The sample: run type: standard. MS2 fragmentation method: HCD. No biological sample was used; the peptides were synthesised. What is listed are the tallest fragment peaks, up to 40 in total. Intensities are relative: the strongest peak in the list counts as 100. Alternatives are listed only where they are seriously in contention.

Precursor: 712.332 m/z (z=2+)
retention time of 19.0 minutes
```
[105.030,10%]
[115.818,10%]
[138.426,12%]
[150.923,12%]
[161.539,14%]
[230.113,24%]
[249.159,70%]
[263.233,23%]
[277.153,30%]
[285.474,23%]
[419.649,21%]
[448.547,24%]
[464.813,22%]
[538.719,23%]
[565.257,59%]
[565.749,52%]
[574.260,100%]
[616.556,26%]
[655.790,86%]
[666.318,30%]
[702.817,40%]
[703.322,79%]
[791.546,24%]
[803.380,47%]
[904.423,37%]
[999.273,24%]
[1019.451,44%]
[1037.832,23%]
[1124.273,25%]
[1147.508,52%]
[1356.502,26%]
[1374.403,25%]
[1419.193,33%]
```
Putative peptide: LYQDTHQEYAR (prob. 0.99)
Modified residues: none; Chemical formula: C62H90N18O21; Theoretical neutral mass: 1422.6528 Da; Share of listed intensity explained: 60%
Assigned peaks: {"y5": 666.318, "y6": 803.380, "y7": 904.423, "y8": 1019.451, "y9": 1147.508, "y9++": 574.260, "y10++": 655.790, "b2": 277.153, "y9-H2O++": 565.257, "y9-NH3++": 565.749, "a2": 249.159, "precursor-H2O++": 703.322}